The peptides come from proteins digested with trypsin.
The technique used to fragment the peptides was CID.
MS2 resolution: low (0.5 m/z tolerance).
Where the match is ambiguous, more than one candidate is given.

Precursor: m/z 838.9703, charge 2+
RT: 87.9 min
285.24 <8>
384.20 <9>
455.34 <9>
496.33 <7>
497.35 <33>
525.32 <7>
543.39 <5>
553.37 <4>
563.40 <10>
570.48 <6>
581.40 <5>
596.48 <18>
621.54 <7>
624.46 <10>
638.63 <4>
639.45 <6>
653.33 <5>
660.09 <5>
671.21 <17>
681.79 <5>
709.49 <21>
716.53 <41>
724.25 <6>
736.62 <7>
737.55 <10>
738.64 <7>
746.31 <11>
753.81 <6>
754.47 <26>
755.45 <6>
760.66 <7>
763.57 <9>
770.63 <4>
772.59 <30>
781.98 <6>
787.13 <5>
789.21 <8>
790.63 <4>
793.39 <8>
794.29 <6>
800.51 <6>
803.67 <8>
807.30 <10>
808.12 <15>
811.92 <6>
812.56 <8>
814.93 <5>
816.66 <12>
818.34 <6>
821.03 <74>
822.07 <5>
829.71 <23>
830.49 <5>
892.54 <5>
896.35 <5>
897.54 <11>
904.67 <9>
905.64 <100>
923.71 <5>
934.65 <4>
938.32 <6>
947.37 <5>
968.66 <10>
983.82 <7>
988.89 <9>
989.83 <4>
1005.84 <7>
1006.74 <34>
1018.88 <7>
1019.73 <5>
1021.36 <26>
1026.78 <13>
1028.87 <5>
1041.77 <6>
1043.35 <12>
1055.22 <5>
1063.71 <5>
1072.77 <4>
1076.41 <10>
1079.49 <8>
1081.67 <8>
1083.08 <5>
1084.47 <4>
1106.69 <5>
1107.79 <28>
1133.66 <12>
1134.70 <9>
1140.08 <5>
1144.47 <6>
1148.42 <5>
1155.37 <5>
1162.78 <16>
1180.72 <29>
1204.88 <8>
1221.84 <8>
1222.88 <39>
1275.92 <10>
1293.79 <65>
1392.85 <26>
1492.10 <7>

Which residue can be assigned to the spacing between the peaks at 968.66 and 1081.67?
The gap equals 113.01 and corresponds to leucine or isoleucine (L/I), which has a residue mass of 113.08.

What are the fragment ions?
m/z 497.35: y4
m/z 596.48: y5
m/z 709.49: y6
m/z 905.64: y8
m/z 1006.74: y9
m/z 1107.79: y10
m/z 1222.88: y11
m/z 1293.79: y12
m/z 1392.85: y13
m/z 285.24: b3
m/z 455.34: b5
m/z 570.48: b6
m/z 772.59: b8
m/z 968.66: b10
m/z 1081.67: b11
m/z 1180.72: b12
m/z 790.63: y7-H2O
m/z 737.55: y14-H2O^2+
m/z 553.37: b6-NH3
m/z 653.33: b7-H2O
m/z 754.47: b8-H2O
m/z 1063.71: b11-H2O
m/z 1162.78: b12-H2O
m/z 384.20: y3 or b4

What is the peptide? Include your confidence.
{"GQVVADTTPVLVLNDK(+8.01)": 0.99}

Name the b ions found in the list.
b3, b5, b6, b8, b10, b11 and b12.